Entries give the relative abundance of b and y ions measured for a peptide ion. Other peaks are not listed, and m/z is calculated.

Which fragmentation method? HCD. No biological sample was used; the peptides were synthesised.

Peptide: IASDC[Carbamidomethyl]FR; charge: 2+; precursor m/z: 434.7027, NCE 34
175.119 25 y1
185.128 19 b2
322.187 6 y2
482.218 58 y3
597.245 12 y4
684.277 100 y5
755.314 98 y6

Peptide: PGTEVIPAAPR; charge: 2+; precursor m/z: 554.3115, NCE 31
155.081 100 b2
175.119 15 y1
256.129 21 b3
312.695 1 y6^2+
343.209 1 y3
385.172 28 b4
414.246 2 y4
484.240 18 b5
505.785 2 y10^2+
511.299 78 y5
597.324 7 b6
624.383 25 y6
694.377 1 b7
723.451 30 y7
836.451 1 b9
852.494 5 y8
1010.563 15 y10

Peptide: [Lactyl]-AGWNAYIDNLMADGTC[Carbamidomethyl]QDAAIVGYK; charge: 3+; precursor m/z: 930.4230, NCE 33
147.113 35 y1
310.176 17 y2
367.198 100 y3
466.266 86 y4
579.350 41 y5
650.387 30 y6
721.424 31 y7
836.451 33 y8
964.510 33 y9
1282.610 4 y12

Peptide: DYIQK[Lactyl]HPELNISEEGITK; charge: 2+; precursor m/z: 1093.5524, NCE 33
147.113 25 y1
248.160 60 y2
279.098 54 b2
361.245 6 y3
392.182 33 b3
418.266 30 y4
520.240 13 b4
547.309 15 y5
665.348 6 y12^2+
676.351 6 y6
720.356 41 b5
763.383 25 y7
857.415 41 b6
990.510 8 y9
1083.510 6 b8
1232.637 9 y11
1310.638 15 b10
1329.690 100 y12
1423.722 8 b11
1466.749 22 y13
1510.754 7 b12
1666.865 9 y14
1825.860 8 b15
1938.944 6 b16

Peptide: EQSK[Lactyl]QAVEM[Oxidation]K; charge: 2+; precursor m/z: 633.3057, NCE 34
147.113 30 y1
258.108 36 b2
294.148 85 y2
345.140 4 b3
423.191 65 y3
461.239 13 y7^2+
504.755 2 y8^2+
522.259 52 y4
545.257 2 b4
568.784 2 y9^2+
593.296 100 y5
673.315 2 b5
721.355 61 y6
744.352 5 b6
843.421 6 b7
921.471 27 y7
972.463 2 b8
1008.503 80 y8

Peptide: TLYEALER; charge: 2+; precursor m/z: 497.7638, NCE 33
175.119 31 y1
215.139 27 b2
304.162 2 y2
378.202 1 b3
417.246 4 y3
488.283 33 y4
617.325 29 y5
780.389 100 y6
893.473 5 y7

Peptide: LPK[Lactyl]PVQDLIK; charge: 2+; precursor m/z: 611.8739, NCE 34
147.113 18 y1
211.144 8 b2
260.197 8 y2
373.281 6 y3
406.747 3 y7^2+
411.260 43 b3
488.308 4 y4
506.806 10 y8^2+
555.332 51 y9^2+
607.381 3 b5
616.366 6 y5
715.435 4 y6
812.488 100 y7
850.467 16 b7
963.551 5 b8
1012.604 19 y8
1109.656 5 y9

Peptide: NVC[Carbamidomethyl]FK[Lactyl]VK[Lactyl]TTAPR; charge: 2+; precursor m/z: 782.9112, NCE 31
175.119 40 y1
214.119 49 b2
272.172 58 y2
343.209 45 y3
374.149 1 b3
444.257 20 y4
522.806 5 y8^2+
545.304 66 y5
596.340 5 y9^2+
647.329 1 b10^2+
695.855 5 b11^2+
721.334 1 b5
745.420 96 y6
844.489 100 y7
1020.518 1 b7
1044.605 71 y8
1191.673 73 y9
1390.703 1 b11

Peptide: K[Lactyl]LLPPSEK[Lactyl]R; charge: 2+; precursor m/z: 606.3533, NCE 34
175.119 9 y1
314.207 29 b2
344.685 6 y5^2+
375.235 6 y2
393.211 27 y6^2+
427.292 26 b3
449.753 1 y7^2+
591.310 3 y4
688.362 18 y5
785.415 100 y6
898.499 30 y7
1011.583 5 y8

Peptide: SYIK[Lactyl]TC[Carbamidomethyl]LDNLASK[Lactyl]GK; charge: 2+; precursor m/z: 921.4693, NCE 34
147.113 28 y1
204.134 32 y2
251.103 100 b2
364.187 20 b3
404.250 37 y3
491.282 81 y4
562.320 57 y5
564.303 11 b4
640.813 4 b10^2+
675.404 17 y6
789.446 38 y7
904.473 49 y8
1017.557 48 y9

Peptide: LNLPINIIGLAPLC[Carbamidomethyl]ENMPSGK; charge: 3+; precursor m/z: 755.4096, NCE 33
147.113 7 y1
204.134 13 y2
228.134 73 b2
291.166 5 y3
341.218 15 b3
388.219 80 y4
438.271 43 b4
518.234 5 y9^2+
519.260 18 y5
551.355 23 b5
566.760 45 y10^2+
633.302 15 y6
665.398 18 b6
762.345 21 y7
778.482 34 b7
922.376 41 y8
948.588 33 b9
1035.460 19 y9
1061.672 7 b10
1132.513 100 y10
1203.550 17 y11
1373.655 13 y13